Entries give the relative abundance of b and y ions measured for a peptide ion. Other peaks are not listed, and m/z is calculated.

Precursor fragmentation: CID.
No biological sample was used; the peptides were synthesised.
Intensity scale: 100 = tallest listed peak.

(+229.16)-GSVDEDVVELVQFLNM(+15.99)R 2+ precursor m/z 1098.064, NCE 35
374.2237|5 <b2>
473.2921|14 <b3>
549.2814|5 <y4>
588.3190|98 <b4>
632.8395|14 <y10²⁺>
682.3738|2 <y11²⁺>
696.3497|10 <y5>
717.3616|43 <b5>
824.4083|21 <y6>
832.3886|100 <b6>
861.9220|24 <y14²⁺>
911.4562|2 <y15²⁺>
923.4767|19 <y7>
931.4570|40 <b7>
954.9722|7 <y16²⁺>
1030.5254|55 <b8>
1036.5608|21 <y8>
1159.5680|38 <b9>
1165.6034|17 <y9>
1264.6719|10 <y10>
1272.6521|29 <b10>
1363.7402|40 <y11>
1371.7205|36 <b11>
1478.7672|19 <y12>
1499.7791|17 <b12>
1607.8098|40 <y13>
1646.8475|12 <b13>
1722.8367|10 <y14>
1759.9315|14 <b14>
1821.9052|2 <y15>
1873.9745|2 <b15>
1908.9371|5 <y16>

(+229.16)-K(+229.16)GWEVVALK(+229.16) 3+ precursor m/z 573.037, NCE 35
188.6415|1 <y1²⁺>
280.7021|2 <y3²⁺>
294.2177|2 <b1²⁺>
322.7284|4 <b2²⁺>
330.2363|2 <y4²⁺>
376.2757|35 <y1>
415.7681|11 <b3²⁺>
444.2918|1 <y6²⁺>
480.2894|100 <b4²⁺>
489.3598|31 <y2>
529.8236|77 <b5²⁺>
537.3315|5 <y7²⁺>
560.3969|44 <y3>
565.8422|9 <y8²⁺>
579.3578|19 <b6²⁺>
587.4281|8 <b1>
614.8763|53 <b7²⁺>
644.4496|2 <b2>
659.4653|31 <y4>
671.4184|17 <b8²⁺>
758.5338|16 <y5>
830.5289|2 <b3>
887.5764|4 <y6>
959.5715|3 <b4>
1058.6399|2 <b5>
1130.6771|2 <y8>
1228.7454|1 <b7>

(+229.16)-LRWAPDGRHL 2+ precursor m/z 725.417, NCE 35
269.1608|5 <y2>
343.2543|1 <b1>
482.2834|75 <y4>
484.7794|5 <b6²⁺>
499.3554|5 <b2>
554.2939|2 <y9²⁺>
591.3407|33 <b8²⁺>
659.8701|25 <b9²⁺>
685.4347|4 <b3>
694.3631|16 <y6>
756.4718|3 <b4>
765.4002|2 <y7>
951.4796|13 <y8>
968.5515|100 <b6>
1025.5730|2 <b7>
1181.6741|4 <b8>

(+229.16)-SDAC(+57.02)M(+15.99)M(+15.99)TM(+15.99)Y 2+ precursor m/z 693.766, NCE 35
329.1166|44 <y2>
430.1642|38 <y3>
432.2292|12 <b2>
503.2663|38 <b3>
577.1996|25 <y4>
663.2969|75 <b4>
724.2350|38 <y5>
810.3323|56 <b5>
884.2657|25 <y6>
955.3028|6 <y7>
957.3677|100 <b6>
1058.4154|100 <b7>
1205.4508|6 <b8>

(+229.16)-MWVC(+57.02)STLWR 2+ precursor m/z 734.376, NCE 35
331.6847|4 <y5²⁺>
361.1983|39 <y2>
411.7000|1 <y6²⁺>
474.2823|4 <y3>
547.2900|28 <b2>
554.2739|3 <y8²⁺>
575.3300|5 <y4>
646.3584|30 <b3>
662.3621|12 <y5>
806.3891|13 <b4>
822.3927|30 <y6>
893.4211|7 <b5>
921.4611|39 <y7>
994.4688|23 <b6>
1107.5404|100 <y8>
1293.6322|12 <b8>